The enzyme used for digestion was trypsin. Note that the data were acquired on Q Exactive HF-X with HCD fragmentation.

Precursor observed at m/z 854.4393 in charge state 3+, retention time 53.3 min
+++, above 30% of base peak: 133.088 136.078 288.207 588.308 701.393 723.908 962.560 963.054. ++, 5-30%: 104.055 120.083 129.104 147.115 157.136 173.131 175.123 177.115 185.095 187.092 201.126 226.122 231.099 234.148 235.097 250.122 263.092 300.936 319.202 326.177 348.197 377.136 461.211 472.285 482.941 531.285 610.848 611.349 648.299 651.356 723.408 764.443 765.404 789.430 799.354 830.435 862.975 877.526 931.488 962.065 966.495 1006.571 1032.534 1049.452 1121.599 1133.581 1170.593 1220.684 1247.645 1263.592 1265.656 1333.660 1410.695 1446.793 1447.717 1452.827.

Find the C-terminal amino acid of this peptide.
K, that is, lysine.

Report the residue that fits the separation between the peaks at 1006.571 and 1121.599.
The gap is 115.028, which matches aspartate (D), residue mass 115.027.

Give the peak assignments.
147.12,y1
319.20,y3
531.29,y5
588.31,y6
701.39,y7
830.44,y8
931.49,y9
1032.53,y10
1133.58,y11
651.36,b6
764.44,b7
877.53,b8
1006.57,b9
1121.60,b10
1265.66,b12
129.10,y1-H2O
201.13,y2-NH3
1247.65,b12-H2O
157.14,a2
136.08,immonium Y

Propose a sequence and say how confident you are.
ALTVHELLEDGSYTTTEIGPDTAK, high

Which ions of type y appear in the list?
y1, y3, y5, y6, y7, y8, y9, y10 and y11.

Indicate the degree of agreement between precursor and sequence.
The m/z calculates to 854.4254, so the error is +16.2 ppm.